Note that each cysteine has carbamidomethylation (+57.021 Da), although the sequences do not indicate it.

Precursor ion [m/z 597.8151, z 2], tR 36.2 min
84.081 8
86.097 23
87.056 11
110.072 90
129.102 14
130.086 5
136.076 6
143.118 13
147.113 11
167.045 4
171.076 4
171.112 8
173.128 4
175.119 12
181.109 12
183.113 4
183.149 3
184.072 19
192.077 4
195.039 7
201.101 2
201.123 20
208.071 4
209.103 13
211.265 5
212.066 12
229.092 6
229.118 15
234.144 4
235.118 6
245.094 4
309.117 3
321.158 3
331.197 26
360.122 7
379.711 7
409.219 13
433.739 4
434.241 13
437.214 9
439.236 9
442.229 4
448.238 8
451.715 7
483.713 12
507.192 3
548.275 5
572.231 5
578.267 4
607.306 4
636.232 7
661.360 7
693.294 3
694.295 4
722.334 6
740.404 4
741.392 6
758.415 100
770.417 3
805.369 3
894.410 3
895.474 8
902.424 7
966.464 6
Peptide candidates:
1. DIAHPINSATR [99%]
Mods: none
Elemental formula: C50H83N17O17
Calculated mass: 1193.6153 Da
Order not fixed by the main ion series: D1-I2, N7-T10
Labelled peaks: 175.119 is y1, 548.275 is y5, 661.360 is y6, 758.415 is y7, 379.711 is y7(2+), 895.474 is y8, 448.238 is y8(2+), 229.118 is b2, 437.214 is b4, 740.404 is y7-H2O, 741.392 is y7-NH3, 439.236 is y8-H2O(2+), 201.123 is a2, 409.219 is a4, 181.109 is internal AH-CO, 209.103 is internal AH, 235.118 is internal HP, 86.097 is immonium L/I, 87.056 is immonium N, 110.072 is immonium H

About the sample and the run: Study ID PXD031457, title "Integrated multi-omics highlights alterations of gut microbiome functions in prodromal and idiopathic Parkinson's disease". The sample: organism: human gut metagenome; material: feces. The peptides come from proteins digested with trypsin. Measurements were performed with Q Exactive HF as the instrument.